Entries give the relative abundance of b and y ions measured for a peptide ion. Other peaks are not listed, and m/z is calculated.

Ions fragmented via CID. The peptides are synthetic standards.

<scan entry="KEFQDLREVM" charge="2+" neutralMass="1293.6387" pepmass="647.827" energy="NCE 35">
<mass>249.127 258.145 324.181 378.169 381.195 405.213 445.724 459.246 519.258 523.767 533.272 534.270 573.301 648.299 761.383 762.381 890.440 917.484 1037.508 1046.526 1145.595 1166.551</mass>
<h>2 5 1 1 2 6 1 5 1 33 3 15 100 1 3 23 15 5 50 5 3 37</h>
<label>"y2" "b2" "y5²⁺" "y3" "b6²⁺" "b3" "y7²⁺" "b7²⁺" "y8²⁺" "b8²⁺" "b4" "y4" "b9²⁺" "b5" "b6" "y6" "y7" "b7" "y8" "b8" "b9" "y9"</label>
</scan>

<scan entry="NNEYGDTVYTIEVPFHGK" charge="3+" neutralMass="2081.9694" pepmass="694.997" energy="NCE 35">
<mass>204.134 229.093 293.161 341.193 358.136 407.216 463.758 488.262 514.282 521.199 578.221 585.314 595.814 645.348 684.383 753.385 781.896 794.295 813.425 863.428 893.364 926.509 927.949 940.429 968.939 984.971 1027.557 1056.427 1157.475 1190.620 1270.559 1289.689 1390.737 1399.601 1498.670 1725.848</mass>
<h>1 8 1 8 14 1 3 2 4 6 5 15 7 7 16 8 68 1 8 100 4 3 28 2 6 3 3 2 1 2 1 1 1 1 1 1</h>
<label>"y2" "b2" "y5²⁺" "y3" "b3" "y7²⁺" "y8²⁺" "y4" "y9²⁺" "b4" "b5" "y5" "y10²⁺" "y11²⁺" "y6" "y13²⁺" "y14²⁺" "b7" "y7" "y15²⁺" "b8" "y8" "y16²⁺" "b16²⁺" "b17²⁺" "y17²⁺" "y9" "b9" "b10" "y10" "b11" "y11" "y12" "b12" "b13" "y15"</label>
</scan>

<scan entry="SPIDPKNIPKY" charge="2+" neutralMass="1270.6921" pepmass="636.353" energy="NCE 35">
<mass>182.081 185.092 298.176 310.176 317.682 407.229 413.203 430.255 433.243 481.769 487.769 510.256 520.313 544.311 545.816 592.837 634.356 752.394 762.451 859.504 865.478 962.531 974.531 1087.615 1090.625 1184.667</mass>
<h>1 2 9 8 1 51 68 12 1 9 3 1 5 20 68 15 1 3 2 100 95 6 19 6 3 1</h>
<label>"y1" "b2" "b3" "y2" "y5²⁺" "y3" "b4" "y7²⁺" "b8²⁺" "b9²⁺" "y8²⁺" "b5" "y4" "y9²⁺" "b10²⁺" "y10²⁺" "y5" "b7" "y6" "y7" "b8" "b9" "y8" "y9" "b10" "y10"</label>
</scan>

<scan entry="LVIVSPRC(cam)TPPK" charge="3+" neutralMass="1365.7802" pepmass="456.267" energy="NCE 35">
<mass>147.113 171.113 213.160 244.166 326.244 341.218 383.253 425.312 428.229 442.266 463.268 471.745 512.344 513.792 521.279 577.821 602.297 609.397 627.355 758.398 765.498 855.451 925.529 1026.576 1123.629</mass>
<h>5 1 13 3 4 6 4 4 20 3 1 2 2 1 15 100 3 3 12 1 5 1 1 1 1</h>
<label>"y1" "y3²⁺" "b2" "y2" "b3" "y3" "b7²⁺" "b4" "y7²⁺" "y4" "b8²⁺" "y8²⁺" "b5" "b9²⁺" "y9²⁺" "y10²⁺" "y5" "b6" "y11²⁺" "y6" "b7" "y7" "b8" "b9" "b10"</label>
</scan>

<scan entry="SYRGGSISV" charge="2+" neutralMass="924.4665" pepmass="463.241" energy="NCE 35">
<mass>205.118 251.103 261.127 304.643 318.202 338.193 361.185 404.701 407.204 419.725 519.277 521.247 608.279 675.378 721.363 808.395 838.442</mass>
<h>48 2 1 1 3 2 3 51 6 1 3 2 7 7 100 33 1</h>
<label>"y2" "b2" "b5²⁺" "b6²⁺" "y3" "y7²⁺" "b7²⁺" "b8²⁺" "b3" "y8²⁺" "y6" "b5" "b6" "y7" "b7" "b8" "y8"</label>
</scan>

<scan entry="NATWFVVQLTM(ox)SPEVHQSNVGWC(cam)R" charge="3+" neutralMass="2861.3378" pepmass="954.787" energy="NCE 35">
<mass>287.135 335.150 339.163 396.185 439.701 473.214 503.730 521.229 572.259 578.250 620.283 677.319 686.315 719.351 734.841 778.357 791.362 818.420 851.875 878.394 902.399 946.478 1006.452 1022.970 1036.499 1059.562 1072.504 1093.520 1122.038 1143.055 1143.511 1160.610 1195.573 1242.580 1264.605 1288.612 1307.645 1339.136 1344.620 1371.622 1374.655 1394.677 1468.675 1491.730 1555.707 1620.773 1719.841</mass>
<h>1 1 1 1 1 2 1 1 7 6 5 5 3 9 52 49 5 10 44 6 75 5 7 58 2 15 82 2 57 8 13 7 100 2 3 76 6 31 2 1 1 10 3 1 1 1 1</h>
<label>"b3" "y2" "y5²⁺" "y6²⁺" "y7²⁺" "b4" "y8²⁺" "y3" "y9²⁺" "y4" "b5" "y5" "y11²⁺" "b6" "y12²⁺" "y13²⁺" "y6" "b7" "y14²⁺" "y7" "y15²⁺" "b8" "y8" "y17²⁺" "b18²⁺" "b9" "y18²⁺" "b19²⁺" "y19²⁺" "b20²⁺" "y9" "b10" "y20²⁺" "y10" "b22²⁺" "y21²⁺" "b11" "y22²⁺" "b23²⁺" "y11" "y23²⁺" "b12" "y12" "b13" "y13" "b14" "b15"</label>
</scan>

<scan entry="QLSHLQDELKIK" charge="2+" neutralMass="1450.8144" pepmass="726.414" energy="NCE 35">
<mass>242.150 260.197 329.182 354.195 373.226 388.292 411.709 437.256 466.241 476.230 501.376 532.772 562.327 579.325 596.820 605.843 630.419 653.362 662.385 707.383 745.445 822.410 873.504 951.453 986.588 1064.537 1123.647 1192.632 1210.679 1305.716 1323.763</mass>
<h>14 23 11 4 10 15 1 1 12 6 25 8 46 21 26 100 74 70 96 27 25 27 26 22 30 18 17 17 18 9 7</h>
<label>"b2" "y2" "b3" "b6²⁺" "y6²⁺" "y3" "b7²⁺" "y7²⁺" "b4" "b8²⁺" "y4" "b9²⁺" "y9²⁺" "b5" "b10²⁺" "y10²⁺" "y5" "b11²⁺" "y11²⁺" "b6" "y6" "b7" "y7" "b8" "y8" "b9" "y9" "b10" "y10" "b11" "y11"</label>
</scan>

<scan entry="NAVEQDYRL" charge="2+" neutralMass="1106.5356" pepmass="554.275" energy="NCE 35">
<mass>186.087 285.156 288.203 347.680 412.201 414.198 451.266 461.735 488.728 497.254 542.257 566.293 657.284 694.352 820.347 823.394 922.463 976.448 993.500</mass>
<h>13 50 10 1 1 13 22 11 46 8 5 13 12 24 4 100 46 1 1</h>
<label>"b2" "b3" "y2" "y5²⁺" "y6²⁺" "b4" "y3" "y7²⁺" "b8²⁺" "y8²⁺" "b5" "y4" "b6" "y5" "b7" "y6" "y7" "b8" "y8"</label>
</scan>

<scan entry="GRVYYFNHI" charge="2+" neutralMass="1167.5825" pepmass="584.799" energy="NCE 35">
<mass>214.130 265.640 269.161 313.198 320.166 347.171 383.204 428.703 450.722 476.262 478.237 519.251 530.272 556.288 639.325 693.336 786.393 856.399 900.436 955.467 1037.495</mass>
<h>1 1 10 2 1 12 6 2 1 3 1 100 5 5 7 3 10 2 38 2 5</h>
<label>"b2" "y4²⁺" "y2" "b3" "b5²⁺" "y5²⁺" "y3" "y6²⁺" "b7²⁺" "b4" "y7²⁺" "b8²⁺" "y4" "y8²⁺" "b5" "y5" "b6" "y6" "b7" "y7" "b8"</label>
</scan>